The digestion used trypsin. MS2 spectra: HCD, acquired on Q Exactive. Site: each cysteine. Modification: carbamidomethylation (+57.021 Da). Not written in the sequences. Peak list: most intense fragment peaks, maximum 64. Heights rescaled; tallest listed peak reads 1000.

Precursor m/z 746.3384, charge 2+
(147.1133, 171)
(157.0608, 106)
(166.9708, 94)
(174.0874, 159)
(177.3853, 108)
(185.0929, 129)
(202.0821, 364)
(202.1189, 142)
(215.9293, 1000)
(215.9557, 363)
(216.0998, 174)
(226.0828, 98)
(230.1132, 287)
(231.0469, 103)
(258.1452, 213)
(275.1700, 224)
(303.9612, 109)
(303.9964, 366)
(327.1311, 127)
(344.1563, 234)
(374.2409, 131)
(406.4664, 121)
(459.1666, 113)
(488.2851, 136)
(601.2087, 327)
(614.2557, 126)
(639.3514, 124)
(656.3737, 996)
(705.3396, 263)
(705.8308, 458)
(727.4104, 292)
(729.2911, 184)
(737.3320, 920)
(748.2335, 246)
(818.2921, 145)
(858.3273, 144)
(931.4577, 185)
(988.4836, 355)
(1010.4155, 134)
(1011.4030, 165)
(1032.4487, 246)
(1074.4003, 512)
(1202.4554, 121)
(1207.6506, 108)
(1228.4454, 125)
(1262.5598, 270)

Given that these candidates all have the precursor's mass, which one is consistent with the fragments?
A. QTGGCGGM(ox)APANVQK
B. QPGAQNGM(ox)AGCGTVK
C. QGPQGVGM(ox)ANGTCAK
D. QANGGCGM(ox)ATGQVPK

QTGGCGGM(ox)APANVQK, listed as A. Series b and y, matched ions: 11 for A, 1 for B, 1 for C and 1 for D.

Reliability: almost certain
Peak identities: 656.3737 (y6), 737.3320 (p-H2O²⁺), 988.4836 (y10), 601.2087 (b7-NH3), 727.4104 (y7), 230.1132 (b2), 1262.5598 (y13), 748.2335 (b8-NH3), 344.1563 (b4), 275.1700 (y2), 258.1452 (y2-NH3), 931.4577 (y9), 216.0998 (TGG internal), 147.1133 (y1), 818.2921 (b9-H2O), 202.1189 (a2), 488.2851 (y4), 374.2409 (y3), 327.1311 (b4-NH3), 639.3514 (y6-NH3)